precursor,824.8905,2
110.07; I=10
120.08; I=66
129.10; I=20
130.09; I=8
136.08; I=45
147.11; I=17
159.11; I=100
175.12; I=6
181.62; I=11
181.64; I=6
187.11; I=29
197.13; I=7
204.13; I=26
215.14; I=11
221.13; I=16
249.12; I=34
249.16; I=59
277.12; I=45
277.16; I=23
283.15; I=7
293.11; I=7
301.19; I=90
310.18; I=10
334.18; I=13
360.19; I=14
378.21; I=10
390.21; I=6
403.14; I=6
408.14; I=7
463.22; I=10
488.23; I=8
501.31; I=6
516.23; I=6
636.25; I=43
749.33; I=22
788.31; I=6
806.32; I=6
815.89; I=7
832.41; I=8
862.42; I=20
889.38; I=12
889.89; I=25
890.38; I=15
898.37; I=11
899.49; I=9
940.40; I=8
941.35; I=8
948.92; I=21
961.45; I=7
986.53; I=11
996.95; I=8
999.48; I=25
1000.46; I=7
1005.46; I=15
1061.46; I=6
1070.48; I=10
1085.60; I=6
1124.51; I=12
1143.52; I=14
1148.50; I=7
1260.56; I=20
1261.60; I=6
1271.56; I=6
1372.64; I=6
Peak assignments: y(1) +K at 147.11, y(2) +G at 204.13, y(3) +P at 301.19, y(5) +SI at 501.31, y(8) +DSE at 832.41, y(9) +E at 961.45, y(10) +Y at 1124.51, y(12) +TF at 1372.64, b(2) +YI at 277.16, b(3) +T at 378.21, y(1)-H2O at 129.10, y(1)-NH3 at 130.09, y(2)-NH3 at 187.11, b(3)-H2O at 360.19, a(2) at 249.16, parent-H2O++ at 815.89, immonium F at 120.08, immonium Y at 136.08
Ranked matches:
#1 YITFYEDSESIPGK | 0.99
Elemental formula: C76H109N15O26
Theoretical neutral mass: 1647.7668 Da
Precursor mass error: -0.2 ppm
Intensity explained: 40%
Bond coverage: 9 of 13
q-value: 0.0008

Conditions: The analysed material came from Arabidopsis thaliana. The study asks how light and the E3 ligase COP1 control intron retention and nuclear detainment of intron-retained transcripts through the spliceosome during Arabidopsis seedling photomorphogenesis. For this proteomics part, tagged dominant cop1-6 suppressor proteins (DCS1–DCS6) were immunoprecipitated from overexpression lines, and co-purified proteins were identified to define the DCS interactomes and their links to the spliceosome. The sample: genotype: DCS3 overexpression (HA tag); treatment: immunoprecipitation bait DCS3 (HA tag). Protease used: trypsin. Instrument = Orbitrap Fusion; fragmentation = HCD.